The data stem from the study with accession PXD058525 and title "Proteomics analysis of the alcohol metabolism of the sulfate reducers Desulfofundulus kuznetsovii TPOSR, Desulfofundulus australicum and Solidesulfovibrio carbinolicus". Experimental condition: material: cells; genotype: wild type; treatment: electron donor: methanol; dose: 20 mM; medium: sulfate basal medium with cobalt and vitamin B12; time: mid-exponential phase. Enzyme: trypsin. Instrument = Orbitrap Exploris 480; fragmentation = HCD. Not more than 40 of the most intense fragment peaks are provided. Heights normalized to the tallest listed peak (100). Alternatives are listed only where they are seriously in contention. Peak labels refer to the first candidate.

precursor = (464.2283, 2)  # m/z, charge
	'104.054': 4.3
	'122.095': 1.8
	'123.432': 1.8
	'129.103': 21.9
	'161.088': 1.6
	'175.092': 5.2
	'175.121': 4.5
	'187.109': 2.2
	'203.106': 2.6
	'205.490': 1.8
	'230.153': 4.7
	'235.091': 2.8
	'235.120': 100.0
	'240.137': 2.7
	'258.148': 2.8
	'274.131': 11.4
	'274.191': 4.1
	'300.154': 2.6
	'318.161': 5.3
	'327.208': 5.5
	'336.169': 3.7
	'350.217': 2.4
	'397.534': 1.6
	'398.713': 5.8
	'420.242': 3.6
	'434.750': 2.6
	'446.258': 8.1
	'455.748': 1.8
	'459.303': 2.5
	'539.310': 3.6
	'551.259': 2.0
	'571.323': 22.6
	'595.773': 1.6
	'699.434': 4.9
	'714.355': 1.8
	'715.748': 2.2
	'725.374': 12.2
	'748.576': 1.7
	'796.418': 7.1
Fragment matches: {"104.054": "imm. M", "175.092": "a2+", "175.121": "y1+", "274.191": "y2+", "398.713": "y7++", "539.310": "y4+", "725.374": "y6+", "796.418": "y7+"}
Best candidate: MAGEQHVR [secure]
Calculated monoisotopic mass: 926.4392 Da; Error: +3.0 ppm; Share of listed intensity explained: 17%; Backbone bonds with an ion: 5 of 7; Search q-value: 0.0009; Observed mass: 926.442 Da; Order not fixed by the main ion series: G3-E4, Q5-H6